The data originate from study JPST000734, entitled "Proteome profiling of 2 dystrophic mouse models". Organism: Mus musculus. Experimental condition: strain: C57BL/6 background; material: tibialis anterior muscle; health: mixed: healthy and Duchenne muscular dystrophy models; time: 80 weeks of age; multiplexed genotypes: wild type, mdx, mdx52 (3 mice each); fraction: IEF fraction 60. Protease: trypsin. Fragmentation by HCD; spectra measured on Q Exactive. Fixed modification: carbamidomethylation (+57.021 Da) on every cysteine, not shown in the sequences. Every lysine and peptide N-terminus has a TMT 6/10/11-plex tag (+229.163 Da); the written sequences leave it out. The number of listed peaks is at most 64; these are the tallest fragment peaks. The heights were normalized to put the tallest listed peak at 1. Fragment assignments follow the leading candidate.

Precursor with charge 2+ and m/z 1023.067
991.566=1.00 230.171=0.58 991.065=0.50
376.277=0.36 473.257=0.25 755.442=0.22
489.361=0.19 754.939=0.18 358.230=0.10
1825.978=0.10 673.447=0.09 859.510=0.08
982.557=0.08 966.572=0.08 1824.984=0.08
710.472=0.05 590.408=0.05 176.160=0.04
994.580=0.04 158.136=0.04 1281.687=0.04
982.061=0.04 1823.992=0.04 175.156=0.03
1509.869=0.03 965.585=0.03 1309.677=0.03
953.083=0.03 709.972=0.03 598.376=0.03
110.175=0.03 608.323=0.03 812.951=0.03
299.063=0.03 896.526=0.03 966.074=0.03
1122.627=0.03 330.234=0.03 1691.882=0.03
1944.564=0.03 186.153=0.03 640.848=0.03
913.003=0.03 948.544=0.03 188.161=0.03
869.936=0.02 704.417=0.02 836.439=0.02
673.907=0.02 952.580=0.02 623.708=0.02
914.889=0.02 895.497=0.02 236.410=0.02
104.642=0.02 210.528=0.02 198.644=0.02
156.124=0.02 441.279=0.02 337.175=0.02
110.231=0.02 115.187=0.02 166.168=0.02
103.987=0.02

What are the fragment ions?
376.28 [y1], 489.36 [y2], 590.41 [y3], 358.23 [b1], 473.26 [b2], 1122.63 [b5], 673.45 [y4-CH4SO], 859.51 [y6-CH4SO], 330.23 [a1], 608.32 [a3], 991.07 [p-CH4SO^2+], 230.17 [cleaved tag], 991.57 [p-CH4SO^2+ 13C]

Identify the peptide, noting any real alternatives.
{"QDYKEGEM(ox)TLK": "very strong"}

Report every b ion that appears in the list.
b1, b2 and b5.

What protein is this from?
Proteasome subunit alpha type-4 (Psma4, Q9R1P0), residues 177 to 187.